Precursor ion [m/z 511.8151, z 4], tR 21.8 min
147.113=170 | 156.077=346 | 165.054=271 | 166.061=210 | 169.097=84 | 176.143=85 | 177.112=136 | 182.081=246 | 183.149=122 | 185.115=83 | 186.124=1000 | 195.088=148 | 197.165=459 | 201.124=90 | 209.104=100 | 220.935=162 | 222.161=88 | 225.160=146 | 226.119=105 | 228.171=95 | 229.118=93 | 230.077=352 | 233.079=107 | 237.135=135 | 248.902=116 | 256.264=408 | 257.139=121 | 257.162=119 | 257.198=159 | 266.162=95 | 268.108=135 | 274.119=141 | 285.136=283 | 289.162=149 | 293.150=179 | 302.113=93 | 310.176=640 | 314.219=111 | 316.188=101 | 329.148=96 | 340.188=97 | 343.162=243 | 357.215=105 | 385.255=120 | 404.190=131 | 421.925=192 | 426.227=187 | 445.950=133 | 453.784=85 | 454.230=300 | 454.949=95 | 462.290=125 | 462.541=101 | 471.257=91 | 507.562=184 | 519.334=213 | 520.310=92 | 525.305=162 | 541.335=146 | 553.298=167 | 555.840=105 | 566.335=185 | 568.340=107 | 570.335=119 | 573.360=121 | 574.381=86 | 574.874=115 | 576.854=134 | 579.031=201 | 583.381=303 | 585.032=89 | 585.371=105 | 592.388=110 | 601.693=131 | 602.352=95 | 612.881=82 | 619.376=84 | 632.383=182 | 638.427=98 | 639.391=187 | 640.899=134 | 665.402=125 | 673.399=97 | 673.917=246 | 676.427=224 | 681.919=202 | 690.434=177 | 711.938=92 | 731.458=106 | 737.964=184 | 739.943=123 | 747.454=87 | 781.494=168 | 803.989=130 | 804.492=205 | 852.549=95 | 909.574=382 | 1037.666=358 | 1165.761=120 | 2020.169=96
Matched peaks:
  182.081 y1 +Y
  310.176 y2 +K
  566.335 y5 +AGK
  665.402 y6 +V
  673.917 y12²⁺
  737.964 y13²⁺ +K
  601.693 y16³⁺ +DNV
  639.391 y17³⁺ +I
  357.215 b3 +KID
  471.257 b4 +N
  570.335 b5 +V
  576.854 b10²⁺
  640.899 b11²⁺ +Q
  690.434 b12²⁺ +V
  803.989 b15²⁺ +VAG
  579.031 b16³⁺ +K
  293.150 y2-NH3
  747.454 y7-NH3
  225.160 b2-NH3
  340.188 b3-NH3
  454.230 b4-NH3
  553.298 b5-NH3
  568.340 b10-NH3²⁺
  632.383 b11-NH3²⁺
  681.919 b12-NH3²⁺
  731.458 b13-NH3²⁺
  507.562 precursor-NH3⁴⁺
  257.162 internal AGK
  314.219 internal GKK
  329.148 internal DNV
  343.162 internal IDN
  385.255 internal AGKK
  804.492 b15²⁺ iso1
Interpretation: KIDNVKKARVQVVAGKKY
Conf.: firm, 99%
Chemical formula: C92H162N28O24
Calculated monoisotopic mass: 2043.2317 Da
Matched intensity: 34%
Bonds covered: 13 of 17
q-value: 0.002
Protein match: Kininogen-1 (KNG1, P01042)
Position in protein: 300-317
Taxon: Homo sapiens

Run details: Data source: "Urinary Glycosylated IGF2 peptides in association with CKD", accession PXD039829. The sample derives from Homo sapiens. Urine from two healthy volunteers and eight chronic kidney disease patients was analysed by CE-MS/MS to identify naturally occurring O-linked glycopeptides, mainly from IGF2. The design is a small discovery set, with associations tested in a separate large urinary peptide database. Experimental condition: material: urine; method: CE-MS/MS, Orbitrap Velos, positive mode, HCD. Sample preparation did not include digestion with a protease.